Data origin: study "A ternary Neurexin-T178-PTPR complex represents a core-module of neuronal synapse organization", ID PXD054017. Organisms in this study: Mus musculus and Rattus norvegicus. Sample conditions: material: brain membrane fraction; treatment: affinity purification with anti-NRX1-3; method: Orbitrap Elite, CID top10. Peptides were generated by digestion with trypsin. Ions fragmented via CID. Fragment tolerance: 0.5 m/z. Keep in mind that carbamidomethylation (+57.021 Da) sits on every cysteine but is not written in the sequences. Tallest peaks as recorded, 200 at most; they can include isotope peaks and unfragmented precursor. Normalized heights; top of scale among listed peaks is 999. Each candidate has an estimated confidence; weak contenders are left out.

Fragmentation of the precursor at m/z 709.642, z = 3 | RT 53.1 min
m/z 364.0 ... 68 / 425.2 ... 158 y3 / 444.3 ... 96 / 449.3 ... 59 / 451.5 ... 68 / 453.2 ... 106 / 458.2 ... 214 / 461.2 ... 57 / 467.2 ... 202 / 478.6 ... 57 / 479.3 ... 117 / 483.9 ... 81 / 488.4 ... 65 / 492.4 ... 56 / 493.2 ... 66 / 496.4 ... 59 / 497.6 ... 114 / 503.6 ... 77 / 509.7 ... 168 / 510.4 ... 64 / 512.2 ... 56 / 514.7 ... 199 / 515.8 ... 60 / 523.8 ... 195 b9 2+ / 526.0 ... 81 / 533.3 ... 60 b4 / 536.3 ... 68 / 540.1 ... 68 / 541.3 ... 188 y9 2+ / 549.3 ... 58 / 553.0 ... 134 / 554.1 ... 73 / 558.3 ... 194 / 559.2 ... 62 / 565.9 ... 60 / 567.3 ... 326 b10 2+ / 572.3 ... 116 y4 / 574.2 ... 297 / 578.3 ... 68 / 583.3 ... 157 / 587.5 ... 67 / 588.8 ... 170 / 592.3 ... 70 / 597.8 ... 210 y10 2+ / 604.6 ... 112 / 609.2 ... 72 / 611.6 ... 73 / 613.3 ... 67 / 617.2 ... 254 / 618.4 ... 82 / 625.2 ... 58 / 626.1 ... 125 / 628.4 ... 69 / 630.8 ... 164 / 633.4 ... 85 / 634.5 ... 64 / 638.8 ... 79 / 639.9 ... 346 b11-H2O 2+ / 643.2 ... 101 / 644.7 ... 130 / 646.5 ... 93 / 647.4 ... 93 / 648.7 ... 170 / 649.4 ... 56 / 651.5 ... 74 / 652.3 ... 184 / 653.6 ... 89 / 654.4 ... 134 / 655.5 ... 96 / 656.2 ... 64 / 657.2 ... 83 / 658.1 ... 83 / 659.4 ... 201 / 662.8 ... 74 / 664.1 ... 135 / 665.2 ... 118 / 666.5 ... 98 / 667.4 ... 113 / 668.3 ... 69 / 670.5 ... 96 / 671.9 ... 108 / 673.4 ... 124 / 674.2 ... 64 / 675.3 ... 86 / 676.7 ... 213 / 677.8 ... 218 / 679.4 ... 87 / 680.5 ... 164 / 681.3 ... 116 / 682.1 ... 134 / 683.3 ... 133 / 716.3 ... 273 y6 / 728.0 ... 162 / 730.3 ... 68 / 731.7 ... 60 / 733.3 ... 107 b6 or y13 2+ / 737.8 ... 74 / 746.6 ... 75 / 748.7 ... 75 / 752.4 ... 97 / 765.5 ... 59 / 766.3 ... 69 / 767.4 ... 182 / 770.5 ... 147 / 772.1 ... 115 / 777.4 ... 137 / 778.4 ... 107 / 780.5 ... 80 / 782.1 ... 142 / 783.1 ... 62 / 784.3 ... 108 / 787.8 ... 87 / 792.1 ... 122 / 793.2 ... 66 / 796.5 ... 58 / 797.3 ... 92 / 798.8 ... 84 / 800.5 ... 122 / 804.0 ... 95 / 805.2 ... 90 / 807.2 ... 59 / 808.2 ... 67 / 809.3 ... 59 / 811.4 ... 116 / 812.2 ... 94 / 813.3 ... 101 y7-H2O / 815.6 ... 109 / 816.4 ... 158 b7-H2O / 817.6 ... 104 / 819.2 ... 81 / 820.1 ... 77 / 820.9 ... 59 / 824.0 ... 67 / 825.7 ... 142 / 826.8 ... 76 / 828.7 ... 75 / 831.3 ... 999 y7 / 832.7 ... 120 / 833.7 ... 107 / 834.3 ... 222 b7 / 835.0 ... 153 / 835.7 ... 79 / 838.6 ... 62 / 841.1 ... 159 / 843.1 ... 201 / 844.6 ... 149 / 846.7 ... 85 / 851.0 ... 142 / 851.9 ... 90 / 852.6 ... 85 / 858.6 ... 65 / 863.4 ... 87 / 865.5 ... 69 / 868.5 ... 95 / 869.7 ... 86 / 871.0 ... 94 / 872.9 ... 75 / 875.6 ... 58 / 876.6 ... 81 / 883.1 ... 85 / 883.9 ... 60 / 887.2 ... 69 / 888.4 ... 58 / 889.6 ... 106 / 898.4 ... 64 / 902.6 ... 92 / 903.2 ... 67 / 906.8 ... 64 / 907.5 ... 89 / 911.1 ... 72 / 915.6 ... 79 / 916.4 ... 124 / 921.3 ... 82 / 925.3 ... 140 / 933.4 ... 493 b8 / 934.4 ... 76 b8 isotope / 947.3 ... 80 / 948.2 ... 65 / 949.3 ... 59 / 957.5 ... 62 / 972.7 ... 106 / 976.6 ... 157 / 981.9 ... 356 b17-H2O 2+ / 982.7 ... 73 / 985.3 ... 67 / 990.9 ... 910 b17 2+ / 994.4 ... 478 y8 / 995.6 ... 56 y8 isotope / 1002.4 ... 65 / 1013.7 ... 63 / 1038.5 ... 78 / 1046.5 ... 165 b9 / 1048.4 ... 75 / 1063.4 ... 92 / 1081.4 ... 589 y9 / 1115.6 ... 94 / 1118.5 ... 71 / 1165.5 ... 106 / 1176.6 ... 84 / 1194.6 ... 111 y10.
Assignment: SCEREATVLSYDGSM[Oxidation]FMK
Probability: 0.95
Modifications: oxidation on M15
Molecular formula: C88H139N23O32S3
Intensity explained: 28%
Bond coverage: 10 of 17
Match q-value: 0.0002
Neutral mass: 2125.904 Da
Order not fixed by the main ion series: S1-R4, E5-T7, G13-S14, F16-M17